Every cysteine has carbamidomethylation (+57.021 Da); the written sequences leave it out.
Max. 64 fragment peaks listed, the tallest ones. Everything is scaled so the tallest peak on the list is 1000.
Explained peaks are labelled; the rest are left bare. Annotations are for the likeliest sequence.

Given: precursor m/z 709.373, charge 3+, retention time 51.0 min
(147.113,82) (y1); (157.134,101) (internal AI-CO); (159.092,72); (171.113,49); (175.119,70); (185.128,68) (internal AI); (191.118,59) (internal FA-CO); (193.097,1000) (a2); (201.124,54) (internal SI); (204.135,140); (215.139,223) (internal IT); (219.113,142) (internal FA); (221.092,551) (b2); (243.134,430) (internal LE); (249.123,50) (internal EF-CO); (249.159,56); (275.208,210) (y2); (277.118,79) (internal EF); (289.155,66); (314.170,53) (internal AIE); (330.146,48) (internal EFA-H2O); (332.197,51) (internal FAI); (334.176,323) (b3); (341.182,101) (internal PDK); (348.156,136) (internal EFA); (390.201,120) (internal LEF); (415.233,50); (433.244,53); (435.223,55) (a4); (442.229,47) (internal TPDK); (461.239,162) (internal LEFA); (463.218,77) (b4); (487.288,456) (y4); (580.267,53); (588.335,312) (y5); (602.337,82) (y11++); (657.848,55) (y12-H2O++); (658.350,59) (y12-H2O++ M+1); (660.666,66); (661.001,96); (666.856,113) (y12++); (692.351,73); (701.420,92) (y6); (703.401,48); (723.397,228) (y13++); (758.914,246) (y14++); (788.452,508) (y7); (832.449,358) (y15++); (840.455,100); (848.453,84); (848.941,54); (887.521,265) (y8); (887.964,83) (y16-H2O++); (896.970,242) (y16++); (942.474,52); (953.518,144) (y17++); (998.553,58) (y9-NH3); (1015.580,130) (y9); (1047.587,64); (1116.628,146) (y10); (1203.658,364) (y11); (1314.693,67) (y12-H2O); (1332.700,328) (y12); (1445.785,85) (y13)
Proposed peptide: GYLEFAIESTQVSITPDKK, probability 99%
Modified residues: none | Chemical formula: C96H152N22O32 | Calculated mass: 2125.0943 Da | Bonds covered: 16 of 18 | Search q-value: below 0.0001 | Species: Cupriavidus necator

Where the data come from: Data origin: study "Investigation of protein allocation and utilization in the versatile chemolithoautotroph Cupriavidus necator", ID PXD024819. The analysed material came from Cupriavidus necator H16. Sample conditions: strain: H16 (DSM 428); genome: GCA_000009285.2; material: whole cells; setting: chemostat steady state; medium: minimal medium, ammonium limitation (fructose carbon source); dilution rate: 0.25 per hour. Digestion enzyme: trypsin. Instrument and fragmentation method: Q Exactive HF, HCD.